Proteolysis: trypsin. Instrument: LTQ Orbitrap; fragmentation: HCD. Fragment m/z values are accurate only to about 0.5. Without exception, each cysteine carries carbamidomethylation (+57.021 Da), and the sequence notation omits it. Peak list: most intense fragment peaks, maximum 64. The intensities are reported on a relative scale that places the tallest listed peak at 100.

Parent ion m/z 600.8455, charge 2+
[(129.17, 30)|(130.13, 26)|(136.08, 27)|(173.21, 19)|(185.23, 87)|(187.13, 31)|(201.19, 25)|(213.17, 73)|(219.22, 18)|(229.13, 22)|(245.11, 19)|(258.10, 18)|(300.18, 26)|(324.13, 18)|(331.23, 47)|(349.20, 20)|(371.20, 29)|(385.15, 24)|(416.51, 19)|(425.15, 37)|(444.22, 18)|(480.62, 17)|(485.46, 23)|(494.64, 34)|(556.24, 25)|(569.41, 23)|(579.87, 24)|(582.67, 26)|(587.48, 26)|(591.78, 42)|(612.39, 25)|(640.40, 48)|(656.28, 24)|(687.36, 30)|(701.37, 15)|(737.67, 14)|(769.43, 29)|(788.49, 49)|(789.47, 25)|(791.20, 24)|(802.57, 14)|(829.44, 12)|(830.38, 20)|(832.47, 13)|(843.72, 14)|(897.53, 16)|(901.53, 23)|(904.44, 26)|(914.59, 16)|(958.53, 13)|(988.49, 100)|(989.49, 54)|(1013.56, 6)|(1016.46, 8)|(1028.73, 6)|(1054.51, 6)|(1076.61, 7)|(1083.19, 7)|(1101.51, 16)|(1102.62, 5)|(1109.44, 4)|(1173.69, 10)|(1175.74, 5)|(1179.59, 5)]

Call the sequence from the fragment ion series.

The precursor, m/z 600.8455 with charge state 2+, has neutral mass 1199.676 Da.

y-ion ladder, read starting at the C-terminus, from H2O plus a proton (19.018):
y? 331.23: +312.21 = a mass that would fit R + R
y? 444.22: +112.99 = L/I
y? 687.36: +243.14 = possibly D + K/Q, or E + N, or G + W, or R + S (order not shown)
y? 788.49: +101.13 = T
y? 901.53: +113.04 = L/I
y? 988.49: +86.96 = S
y? 1101.51: +113.02 = L/I
Interval from the last y ion to the full peptide (MH+): 99.17 = V

b series | from N-terminus | start H+ (1.007):
b2 213.17: +212.16 = possibly D + P, or L/I + V (order not shown)
b3 300.18: +87.01 = S
b? 1054.51: +754.33 = a gap, not read here
From the last b ion to the whole peptide (MH+, less water): 128.16 = K/Q

Joining the ladders at b 1054.51 and y 331.23: 184.05 = possibly A + L/I, or P + S (order not shown)

These steps get as far as VLSLT<gap 243.14>L<gap 184.05>(K/Q), leaving the gaps open. Read L as L or I.

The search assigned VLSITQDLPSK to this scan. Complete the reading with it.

- QD: calculated 243.086, observed 243.14
- PS: calculated 184.085, observed 184.05
Its calculated mass is 1199.676 Da, and the precursor gives 1199.676.

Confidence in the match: almost certain, 99%
Peaks accounted for: 331.23 (y3), 444.22 (y4), 687.36 (y6), 788.49 (y7), 901.53 (y8), 988.49 (y9), 494.64 (y9^2), 1101.51 (y10), 213.17 (b2), 300.18 (b3), 1054.51 (b10), 129.17 (y1-18), 185.23 (a2), 591.78 (p-18^2), 789.47 (y7 iso1), 989.49 (y9 iso1), 1102.62 (y10 iso1)